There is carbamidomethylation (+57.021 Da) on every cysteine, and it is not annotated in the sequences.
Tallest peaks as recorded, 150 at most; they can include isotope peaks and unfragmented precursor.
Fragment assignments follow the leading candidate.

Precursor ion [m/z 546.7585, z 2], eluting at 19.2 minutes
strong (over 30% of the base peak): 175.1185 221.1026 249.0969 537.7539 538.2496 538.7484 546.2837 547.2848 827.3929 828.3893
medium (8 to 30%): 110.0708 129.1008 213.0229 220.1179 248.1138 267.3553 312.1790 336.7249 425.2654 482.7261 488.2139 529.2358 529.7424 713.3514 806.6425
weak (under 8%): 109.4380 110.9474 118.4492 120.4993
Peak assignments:
175.1185,y1
312.1790,y2
425.2654,y3
713.3514,y5
827.3929,y6
482.7261,y7++
248.1138,b2-H2O
249.0969,b2-NH3
537.7539,parent-H2O++
538.2496,parent-NH3++
110.0708,imm H
538.7484,parent-NH3++ isotope
828.3893,y6 isotope
Proposed peptides:
#1 QHNCQLHR (99%)
Modifications: only the fixed ones
Theoretical neutral mass: 1091.5043 Da
Precursor mass error: -1.7 ppm
Matched intensity: 65%
Cleavages seen: 6 of 7
Protein match: PTB domain-containing engulfment adapter protein 1 (GULP1, Q9UBP9)
Residues: 90-97
Protein's organism: Homo sapiens
Neutral mass: 1091.502 Da

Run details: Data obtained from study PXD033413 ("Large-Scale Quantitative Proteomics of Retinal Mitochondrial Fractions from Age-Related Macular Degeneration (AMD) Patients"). Derived from Homo sapiens. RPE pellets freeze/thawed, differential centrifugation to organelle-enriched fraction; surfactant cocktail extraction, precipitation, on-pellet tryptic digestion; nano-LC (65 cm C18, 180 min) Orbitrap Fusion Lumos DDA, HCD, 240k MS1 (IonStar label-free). Sample details: material: retinal pigment epithelium, organelle-enriched fraction; clinical group: no AMD (Minnesota Grading System stage 1). Proteolysis was carried out with trypsin. The peptides were measured on Orbitrap Fusion Lumos.